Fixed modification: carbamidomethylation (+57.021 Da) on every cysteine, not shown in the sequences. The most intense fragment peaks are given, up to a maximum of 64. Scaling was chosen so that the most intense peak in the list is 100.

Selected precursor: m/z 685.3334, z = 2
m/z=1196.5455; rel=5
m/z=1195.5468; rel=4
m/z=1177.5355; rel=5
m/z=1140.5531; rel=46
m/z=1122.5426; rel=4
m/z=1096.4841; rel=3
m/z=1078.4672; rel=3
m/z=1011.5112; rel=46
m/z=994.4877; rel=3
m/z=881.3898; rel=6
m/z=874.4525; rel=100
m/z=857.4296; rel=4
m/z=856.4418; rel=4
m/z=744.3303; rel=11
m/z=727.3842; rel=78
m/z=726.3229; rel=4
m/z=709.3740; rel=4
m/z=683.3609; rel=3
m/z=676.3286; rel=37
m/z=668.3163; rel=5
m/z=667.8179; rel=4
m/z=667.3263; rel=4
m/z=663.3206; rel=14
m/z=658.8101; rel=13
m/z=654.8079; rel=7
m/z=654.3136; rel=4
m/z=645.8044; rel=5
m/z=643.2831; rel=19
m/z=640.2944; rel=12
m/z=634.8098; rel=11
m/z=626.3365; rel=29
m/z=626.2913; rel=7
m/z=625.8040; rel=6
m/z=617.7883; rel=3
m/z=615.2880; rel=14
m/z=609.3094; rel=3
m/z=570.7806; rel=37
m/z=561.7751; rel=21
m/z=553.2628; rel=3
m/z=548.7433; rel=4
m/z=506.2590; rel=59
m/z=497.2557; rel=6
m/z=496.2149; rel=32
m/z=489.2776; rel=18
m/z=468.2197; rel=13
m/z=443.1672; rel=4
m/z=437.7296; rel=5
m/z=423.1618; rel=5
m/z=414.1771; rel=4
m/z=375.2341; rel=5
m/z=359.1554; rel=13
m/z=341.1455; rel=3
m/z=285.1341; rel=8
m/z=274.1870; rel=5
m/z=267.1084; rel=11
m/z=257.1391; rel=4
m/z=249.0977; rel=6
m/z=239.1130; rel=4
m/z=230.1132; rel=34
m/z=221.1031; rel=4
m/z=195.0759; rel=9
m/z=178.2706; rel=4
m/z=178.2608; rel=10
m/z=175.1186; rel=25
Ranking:
- TQEHFTHNTVR (0.99)
Chemical formula: C58H88N20O19; Monoisotopic mass: 1368.6535 Da; Intensity explained: 88%; Cleavages seen: 10 of 10; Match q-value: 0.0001; Measured neutral mass: 1368.652 Da; Residues whose order the peaks leave open: none
Peak assignments: 874.4525 (y7), 727.3842 (y6), 506.2590 (y8 2+), 1140.5531 (y9), 1011.5112 (y8), 570.7806 (y9 2+), 676.3286 (precursor-H2O 2+), 230.1132 (b2), 496.2149 (b4), 626.3365 (y5), 175.1186 (y1), 561.7751 (y9-H2O 2+), 643.2831 (b5), 489.2776 (y4), 615.2880 (a5), 359.1554 (b3), 468.2197 (a4), 744.3303 (b6), 267.1084 (internal EH), 634.8098 (y10 2+), 285.1341 (internal HF), 626.2913 (y10-NH3 2+), 249.0977 (internal EH-H2O), 497.2557 (y8-H2O 2+), 881.3898 (b7), 625.8040 (y10-H2O 2+), 274.1870 (y2), 1196.5455 (b10 isotope), 375.2341 (y3), 437.7296 (y7 2+), 1177.5355 (b10-H2O), 239.1130 (internal TH), 1122.5426 (y9-H2O), 1195.5468 (b10), 857.4296 (y7-NH3), 257.1391 (internal HF-CO), 856.4418 (y7-H2O), 548.7433 (b9 2+), 221.1031 (internal TH-H2O), 414.1771 (internal EHF), 726.3229 (b6-H2O), 709.3740 (y6-H2O), 1078.4672 (b9-H2O), 609.3094 (y5-NH3), 1096.4841 (b9), 994.4877 (y8-NH3), 341.1455 (b3-H2O)

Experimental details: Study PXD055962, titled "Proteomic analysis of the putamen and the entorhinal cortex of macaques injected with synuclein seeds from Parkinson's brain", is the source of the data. Experimental condition: organism: Papio (baboon). Proteolytic enzyme: trypsin. The mass spectrometer used was Orbitrap Fusion Lumos, with HCD as the fragmentation method.